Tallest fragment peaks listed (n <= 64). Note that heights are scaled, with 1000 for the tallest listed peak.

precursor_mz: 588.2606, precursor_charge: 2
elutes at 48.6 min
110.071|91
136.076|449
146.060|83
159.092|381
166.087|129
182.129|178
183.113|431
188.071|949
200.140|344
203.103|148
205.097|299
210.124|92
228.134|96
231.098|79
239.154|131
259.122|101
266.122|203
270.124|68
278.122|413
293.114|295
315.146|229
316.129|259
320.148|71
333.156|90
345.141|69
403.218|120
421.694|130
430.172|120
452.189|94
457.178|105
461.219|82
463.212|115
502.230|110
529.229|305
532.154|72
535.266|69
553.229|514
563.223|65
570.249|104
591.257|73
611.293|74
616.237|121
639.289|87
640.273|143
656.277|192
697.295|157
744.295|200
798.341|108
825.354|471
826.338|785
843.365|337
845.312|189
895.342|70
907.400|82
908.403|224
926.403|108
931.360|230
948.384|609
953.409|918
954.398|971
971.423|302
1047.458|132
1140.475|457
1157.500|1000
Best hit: QVYEHGEQW
Probability: 99%
Not ruled out: n/a
Mass error: +2.0 ppm
Explained intensity: 53%
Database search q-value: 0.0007
Protein: Extracellular matrix organizing protein FRAS1 (FRAS1, Q86XX4)
Protein positions: 226-234
Observed mass: 1174.507 Da
Assigned peaks: immonium H (110.071); immonium Y (136.076); immonium W (159.092); a2 (200.140); y1 (205.097); b2-H2O (210.124); b2 (228.134); internal YE (293.114); y2-H2O (315.146); y2-NH3 (316.129); b5-H2O(2+) (320.148); y2 (333.156); internal YEH (430.172); internal HGEQ (452.189); b4-H2O (502.230); b5-H2O (639.289); b5-NH3 (640.273); y5 (656.277); b6-NH3 (697.295); b7-H2O (825.354); b7-NH3 (826.338); b7 (843.365); y7-NH3 (931.360); y7 (948.384); b8-H2O (953.409); b8-NH3 (954.398); b8 (971.423); y8 (1047.458)

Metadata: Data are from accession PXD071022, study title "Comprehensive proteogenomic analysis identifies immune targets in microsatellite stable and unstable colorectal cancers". Sampled organism(s): Homo sapiens. The workflow contained no protease digestion step. What were the spectra measured on? Orbitrap Ascend.